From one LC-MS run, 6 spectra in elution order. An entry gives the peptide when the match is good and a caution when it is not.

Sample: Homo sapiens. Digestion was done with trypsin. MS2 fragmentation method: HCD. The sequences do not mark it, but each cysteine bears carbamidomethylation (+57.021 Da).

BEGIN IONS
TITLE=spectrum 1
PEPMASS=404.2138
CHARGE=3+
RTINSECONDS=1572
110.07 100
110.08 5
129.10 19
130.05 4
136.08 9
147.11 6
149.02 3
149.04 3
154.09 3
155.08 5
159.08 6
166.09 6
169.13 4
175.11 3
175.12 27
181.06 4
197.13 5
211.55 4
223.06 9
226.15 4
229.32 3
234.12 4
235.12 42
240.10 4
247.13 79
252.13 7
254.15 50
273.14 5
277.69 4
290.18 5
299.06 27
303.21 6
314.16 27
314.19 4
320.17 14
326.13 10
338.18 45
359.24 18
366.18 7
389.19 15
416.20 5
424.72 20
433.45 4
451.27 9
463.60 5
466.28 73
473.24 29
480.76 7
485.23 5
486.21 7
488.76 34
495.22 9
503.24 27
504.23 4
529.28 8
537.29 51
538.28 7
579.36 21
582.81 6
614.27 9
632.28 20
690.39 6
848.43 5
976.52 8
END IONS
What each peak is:
imm(H)	110.07
y1-18	129.10
imm(Y)	136.08
y1	147.11
internal PG	155.08
b2	235.12
internal PPG	252.13
y4^2+	290.18
y2	303.21
b3-18	314.16
internal YR	320.17
internal PPGN	366.18
b4	389.19
y3	466.28
y8^2+	488.76
internal PPGNE	495.22
b5	503.24
y9^2+	537.29
y4	579.36
b6-18	614.27
b6	632.28
y5-18	690.39
y8	976.52
Top candidate: HPPGNEIYRK, probability 99%
PTMs: none | Bond coverage: 8 of 9 | From protein: Histone acetyltransferase KAT5 (KAT5, Q92993)

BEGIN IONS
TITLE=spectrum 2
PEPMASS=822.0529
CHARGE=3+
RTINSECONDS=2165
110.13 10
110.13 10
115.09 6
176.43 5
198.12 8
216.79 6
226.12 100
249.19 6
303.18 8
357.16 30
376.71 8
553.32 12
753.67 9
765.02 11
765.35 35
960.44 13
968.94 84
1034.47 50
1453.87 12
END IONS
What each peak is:
internal PQ-28	198.12
internal PQ	226.12
y2	303.18
internal PQM	357.16
y4	553.32
b8-17	765.35
y16-17^2+	960.44
y16^2+	968.94
y17^2+	1034.47
Top candidate: AVPQMPTGMEKEEESEHHLQR selected as M+1, probability 60%

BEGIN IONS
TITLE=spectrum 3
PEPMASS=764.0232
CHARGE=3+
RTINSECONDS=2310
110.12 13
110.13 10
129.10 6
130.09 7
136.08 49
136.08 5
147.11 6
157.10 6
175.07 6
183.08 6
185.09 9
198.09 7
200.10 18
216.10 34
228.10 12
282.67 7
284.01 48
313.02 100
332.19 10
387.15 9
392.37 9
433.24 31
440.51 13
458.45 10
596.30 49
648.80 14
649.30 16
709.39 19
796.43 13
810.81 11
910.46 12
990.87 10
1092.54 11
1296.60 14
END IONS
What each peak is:
y1-18	129.10
y1-17	130.09
imm(Y)	136.08
y1	147.11
internal PS-28	157.10
b2	175.07
internal PS	185.09
internal TN-18	198.09
internal AQ	200.10
internal TN	216.10
b3-18	228.10
y3	332.19
y4	433.24
y5	596.30
y12^2+	648.80
y12^2+ iso1	649.30
y6	709.39
y7	796.43
y8	910.46
y12	1296.60
Top candidate: SSAQLQTNYPSSDNSLYTNAK selected as M+1, probability 45% / SSAQLQTN[Deamidated]YPSSDNSLYTNAK, probability 20% / SSAQLQ[Deamidated]TNYPSSDNSLYTNAK, probability 10% / SSAQ[Deamidated]LQTNYPSSDNSLYTNAK, probability 10%
From protein: Protein max (MAX, P61244)

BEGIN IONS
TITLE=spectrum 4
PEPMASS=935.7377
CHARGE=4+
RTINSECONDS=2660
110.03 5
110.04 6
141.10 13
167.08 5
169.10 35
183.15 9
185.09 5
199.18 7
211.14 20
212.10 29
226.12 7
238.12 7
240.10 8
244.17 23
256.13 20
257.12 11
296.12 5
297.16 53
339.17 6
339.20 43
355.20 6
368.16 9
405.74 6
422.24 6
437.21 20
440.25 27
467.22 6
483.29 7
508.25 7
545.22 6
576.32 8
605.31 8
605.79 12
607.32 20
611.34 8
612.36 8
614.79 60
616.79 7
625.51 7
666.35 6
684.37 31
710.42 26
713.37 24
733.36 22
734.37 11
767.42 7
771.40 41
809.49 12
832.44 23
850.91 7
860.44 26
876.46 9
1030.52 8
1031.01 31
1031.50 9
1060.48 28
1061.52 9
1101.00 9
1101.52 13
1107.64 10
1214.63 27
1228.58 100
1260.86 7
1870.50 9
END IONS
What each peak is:
a2	199.18
internal PGA	226.12
internal SAP-18	238.12
y2	244.17
internal SAP	256.13
internal PAQ	297.16
internal PLQ	339.20
y3-17	355.20
internal PGAPN	437.21
internal PLQT	440.25
b4	483.29
internal PNPAQ	508.25
internal PASSDS	545.22
y12-18^2+	605.79
internal PNPAQV	607.32
y12^2+	614.79
y6	684.37
b6	710.42
y7	771.40
b7	809.49
y12	1228.58
Top candidate: LIQQQVVTTASAPLQTPGAPNPAQVPASSDSPSQQPK selected as M+1, probability 90%
PTMs: none | Bond coverage: 7 of 36 | From protein: E1A-binding protein p400 (EP400, Q96L91)
Probable co-eluting peptide: KVEVVSPATPVPSETAPASVFPQNGAAR [z=3] - y7 713.37, y8 860.44, b11 1107.64, y12 1214.63

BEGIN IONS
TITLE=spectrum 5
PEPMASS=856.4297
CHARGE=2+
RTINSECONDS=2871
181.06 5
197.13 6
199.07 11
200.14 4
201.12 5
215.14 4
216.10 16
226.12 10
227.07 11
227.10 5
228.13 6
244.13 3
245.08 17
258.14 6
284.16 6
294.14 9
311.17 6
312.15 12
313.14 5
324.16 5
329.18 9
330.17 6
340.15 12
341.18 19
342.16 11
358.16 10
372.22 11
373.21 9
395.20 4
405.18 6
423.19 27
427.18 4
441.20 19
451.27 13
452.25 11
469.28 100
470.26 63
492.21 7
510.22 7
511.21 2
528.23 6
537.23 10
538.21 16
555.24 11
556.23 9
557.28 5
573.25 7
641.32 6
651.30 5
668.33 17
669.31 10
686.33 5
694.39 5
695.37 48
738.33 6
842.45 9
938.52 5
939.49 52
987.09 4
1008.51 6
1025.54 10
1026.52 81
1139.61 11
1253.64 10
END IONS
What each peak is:
internal LT-18	197.13
internal NI-28	200.14
internal IS	201.12
internal LT	215.14
internal TN	216.10
internal PQ	226.12
b2-18	227.07
internal PQ[Deamidated]	227.10
internal NI	228.13
b2	245.08
y2-17	258.14
internal LTN-18	311.17
internal PQ[Deamidated]P	324.16
internal LTN	329.18
a3	330.17
b3-18	340.15
b3	358.16
y3	372.22
b4-18	441.20
y4-18	451.27
y4-17	452.25
y4	469.28
b5-18	555.24
b5	573.25
b6-18	668.33
b6-17	669.31
b6	686.33
y6	695.37
y7	842.45
y8	939.49
y9-18	1008.51
y9	1026.52
y10	1139.61
y11	1253.64
Top candidate: EDLTNISPFPQ[Deamidated]PPQK, probability 85% / EDLTNISPFPQPPQ[Deamidated]K, probability 15%
PTMs: deamidation on Q11 | Bond coverage: 10 of 14 | From protein: Forkhead box protein R2 (FOXR2, Q6PJQ5)

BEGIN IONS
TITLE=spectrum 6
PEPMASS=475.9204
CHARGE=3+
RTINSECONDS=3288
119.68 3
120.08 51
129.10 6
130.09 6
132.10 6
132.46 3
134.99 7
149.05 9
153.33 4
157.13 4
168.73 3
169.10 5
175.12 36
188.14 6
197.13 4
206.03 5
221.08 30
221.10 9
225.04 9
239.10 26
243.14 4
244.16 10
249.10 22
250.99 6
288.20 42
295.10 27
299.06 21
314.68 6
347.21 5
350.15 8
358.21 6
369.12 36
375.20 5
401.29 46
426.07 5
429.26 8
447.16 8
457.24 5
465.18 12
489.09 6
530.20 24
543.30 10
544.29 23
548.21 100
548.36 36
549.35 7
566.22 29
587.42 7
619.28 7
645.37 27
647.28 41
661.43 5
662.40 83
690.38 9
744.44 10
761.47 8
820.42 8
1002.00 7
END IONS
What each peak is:
imm(F)	120.08
y1	175.12
a2	221.10
b2	249.10
y2	288.20
b3	350.15
internal NFL	375.20
y3	401.29
b4-18	447.16
b4	465.18
b5-18	548.21
y4	548.36
b5	566.22
y5-17	645.37
b6-18	647.28
y5	662.40
y6-17	744.44
y6	761.47
Top candidate: [Gln->pyro-Glu]-QHTDTVVNFLIR, probability 99%
PTMs: cyclisation to pyroglutamate on the N-terminus | Bond coverage: 10 of 11 | From protein: Transformation/transcription domain-associated protein (TRRAP, Q9Y4A5)